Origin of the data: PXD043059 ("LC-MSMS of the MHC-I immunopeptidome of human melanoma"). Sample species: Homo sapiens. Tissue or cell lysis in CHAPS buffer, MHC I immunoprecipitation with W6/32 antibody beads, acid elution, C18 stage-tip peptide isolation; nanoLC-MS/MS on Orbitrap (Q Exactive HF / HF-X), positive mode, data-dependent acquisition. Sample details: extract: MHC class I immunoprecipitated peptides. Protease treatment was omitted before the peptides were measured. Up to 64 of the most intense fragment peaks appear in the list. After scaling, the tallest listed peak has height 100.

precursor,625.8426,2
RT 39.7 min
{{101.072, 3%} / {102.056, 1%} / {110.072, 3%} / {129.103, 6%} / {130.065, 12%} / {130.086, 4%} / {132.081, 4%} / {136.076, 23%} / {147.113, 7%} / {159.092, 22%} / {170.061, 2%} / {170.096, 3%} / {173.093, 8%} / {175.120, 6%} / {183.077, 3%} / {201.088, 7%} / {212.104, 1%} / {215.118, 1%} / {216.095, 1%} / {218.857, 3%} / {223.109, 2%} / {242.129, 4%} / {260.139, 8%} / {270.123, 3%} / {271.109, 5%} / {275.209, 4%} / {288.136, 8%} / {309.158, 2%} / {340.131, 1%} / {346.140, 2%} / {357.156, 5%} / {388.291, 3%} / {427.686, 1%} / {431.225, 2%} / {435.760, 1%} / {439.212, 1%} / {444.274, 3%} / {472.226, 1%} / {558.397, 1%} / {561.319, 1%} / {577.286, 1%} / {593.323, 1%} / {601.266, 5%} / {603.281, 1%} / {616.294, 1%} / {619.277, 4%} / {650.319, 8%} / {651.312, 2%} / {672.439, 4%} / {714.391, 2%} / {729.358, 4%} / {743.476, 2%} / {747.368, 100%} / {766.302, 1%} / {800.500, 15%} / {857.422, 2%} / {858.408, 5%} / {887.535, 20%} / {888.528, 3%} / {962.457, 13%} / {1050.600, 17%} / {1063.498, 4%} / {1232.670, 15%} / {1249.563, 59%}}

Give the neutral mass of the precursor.
Applying (m/z − 1.00728) × 2 yields 1249.671 Da.

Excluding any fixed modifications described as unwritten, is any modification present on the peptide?
No modification to report.

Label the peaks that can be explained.
m/z 147.11: y1 +K
m/z 275.21: y2 +K
m/z 388.29: y3 +L
m/z 558.40: y5 +GI
m/z 672.44: y6 +N
m/z 743.48: y7 +A
m/z 800.50: y8 +G
m/z 887.54: y9 +S
m/z 444.27: y9(2+)
m/z 1050.60: y10 +Y
m/z 561.32: y11(2+) +A
m/z 201.09: b2 +EA
m/z 129.10: y1-H2O
m/z 130.09: y1-NH3
m/z 435.76: y9-NH3(2+)
m/z 183.08: b2-H2O
m/z 346.14: b3-H2O
m/z 102.06: a1
m/z 173.09: a2
m/z 136.08: immonium Y

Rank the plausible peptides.
1. EAYSGANGILKK (confidence 99%)